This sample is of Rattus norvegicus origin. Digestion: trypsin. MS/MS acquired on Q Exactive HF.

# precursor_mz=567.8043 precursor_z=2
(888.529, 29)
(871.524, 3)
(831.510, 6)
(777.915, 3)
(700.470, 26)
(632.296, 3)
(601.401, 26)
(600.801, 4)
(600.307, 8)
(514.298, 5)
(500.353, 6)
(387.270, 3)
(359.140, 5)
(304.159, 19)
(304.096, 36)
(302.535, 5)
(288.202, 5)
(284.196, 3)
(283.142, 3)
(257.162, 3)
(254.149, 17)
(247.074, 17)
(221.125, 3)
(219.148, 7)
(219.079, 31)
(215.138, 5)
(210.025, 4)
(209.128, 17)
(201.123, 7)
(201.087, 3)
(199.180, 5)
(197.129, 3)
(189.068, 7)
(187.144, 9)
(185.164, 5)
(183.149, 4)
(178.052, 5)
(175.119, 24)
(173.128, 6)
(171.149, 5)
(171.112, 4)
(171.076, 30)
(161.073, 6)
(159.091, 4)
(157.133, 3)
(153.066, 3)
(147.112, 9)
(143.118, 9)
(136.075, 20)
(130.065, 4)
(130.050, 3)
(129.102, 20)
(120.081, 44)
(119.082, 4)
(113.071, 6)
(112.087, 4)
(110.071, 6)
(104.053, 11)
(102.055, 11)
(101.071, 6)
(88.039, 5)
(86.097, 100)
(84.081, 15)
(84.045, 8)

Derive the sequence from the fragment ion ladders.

With a charge of 2+, the precursor at m/z 567.8043 amounts to 1133.594 Da as a neutral molecule.

The y ions, taken from the C-terminus, build up from water plus a proton (19.018):
y1 175.119: +156.101 = R
y3 387.270: +212.151 = a mass that would fit L/I + V
y4 500.353: +113.083 = L/I
y5 601.401: +101.048 = T
y6 700.470: +99.069 = V
y7 831.510: +131.040 = M
y8 888.529: +57.019 = G
MH+ exceeds the last y ion by 246.07, corresponding to a mass that would fit D + M

From a start of one proton (1.007), the b ions read from the N-terminal end:
b2 247.074: +246.067 = a mass that would fit D + M
b3 304.096: +57.022 = G

These singly charged ions give only part of the sequence: [246.067]GMVTL[212.151]R. L = Leu or Ile.

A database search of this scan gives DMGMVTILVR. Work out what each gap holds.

The gap of 246.067 is DM, calculated 246.067.
The gap of 212.151 is LV, calculated 212.152.
Peptide mass: 1133.594 Da (calculated).

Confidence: very high, 99%
Marked peaks: immonium L/I = 86.097, a1 = 88.039, immonium M = 104.053, immonium R-17 = 112.087, MG-28 internal = 161.073, VT-28 internal = 173.128, y1 = 175.119, TI-28 internal = 187.144, MG internal = 189.068, TI-18 internal = 197.129, VT internal = 201.123, TI internal = 215.138, a2 = 219.079, b2 = 247.074, y2-17 = 257.162, b3 = 304.096, y3 = 387.270, y4 = 500.353, y5 = 601.401, y6 = 700.470, y7 = 831.510, y8 = 888.529